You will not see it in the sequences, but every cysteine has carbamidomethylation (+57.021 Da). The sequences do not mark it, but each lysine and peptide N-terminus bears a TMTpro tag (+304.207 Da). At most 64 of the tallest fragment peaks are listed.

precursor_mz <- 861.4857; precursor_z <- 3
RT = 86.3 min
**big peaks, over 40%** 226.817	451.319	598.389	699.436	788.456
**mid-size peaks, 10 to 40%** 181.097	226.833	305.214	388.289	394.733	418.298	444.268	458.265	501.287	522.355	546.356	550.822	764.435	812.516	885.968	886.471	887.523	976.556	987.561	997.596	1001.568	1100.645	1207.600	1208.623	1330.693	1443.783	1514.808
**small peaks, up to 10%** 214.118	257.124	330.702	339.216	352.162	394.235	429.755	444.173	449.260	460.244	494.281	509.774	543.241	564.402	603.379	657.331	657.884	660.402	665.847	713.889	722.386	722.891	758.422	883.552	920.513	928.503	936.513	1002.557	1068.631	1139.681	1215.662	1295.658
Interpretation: LQGGQVNVDDLAANALTFK (almost certain)
Molecular formula: C102[13C]14H190N26[15N]4O35
Error: -0.3 ppm
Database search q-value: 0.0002
Protein's organism: Bdellovibrio bacteriovorus
Annotation: 451.319 (y1) | 788.456 (b5) | 699.436 (y3) | 598.389 (y2) | 887.523 (b6) | 546.356 (b2) | 812.516 (y4) | 418.298 (b1) | 1330.693 (b10) | 1001.568 (b7) | 1100.645 (b8) | 305.214 (tag ion) | 1443.783 (b11) | 997.596 (y6) | 1514.808 (b12) | 214.118 (int(VN)) | 444.173 (int(NVDD)) | 660.402 (b4) | 883.552 (y5) | 257.124 (int(AAN)) | 603.379 (b3) | 1068.631 (y7) | 1139.681 (y8) | 722.386 (y18+++) | 1215.662 (b9)

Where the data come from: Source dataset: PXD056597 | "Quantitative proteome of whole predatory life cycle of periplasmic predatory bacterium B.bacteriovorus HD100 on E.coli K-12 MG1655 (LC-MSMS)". Sample species: Bdellovibrio bacteriovorus HD100. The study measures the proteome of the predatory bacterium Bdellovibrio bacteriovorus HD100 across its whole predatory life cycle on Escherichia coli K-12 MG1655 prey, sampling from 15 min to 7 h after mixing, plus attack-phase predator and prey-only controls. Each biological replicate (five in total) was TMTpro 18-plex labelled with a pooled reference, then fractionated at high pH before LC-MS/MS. Experimental condition: strain: HD100 and K-12 MG1655; material: cell pellet; genotype: wild type; medium: Ca/HEPES buffer. Protease: trypsin. Instrument for these spectra: Orbitrap Fusion Lumos.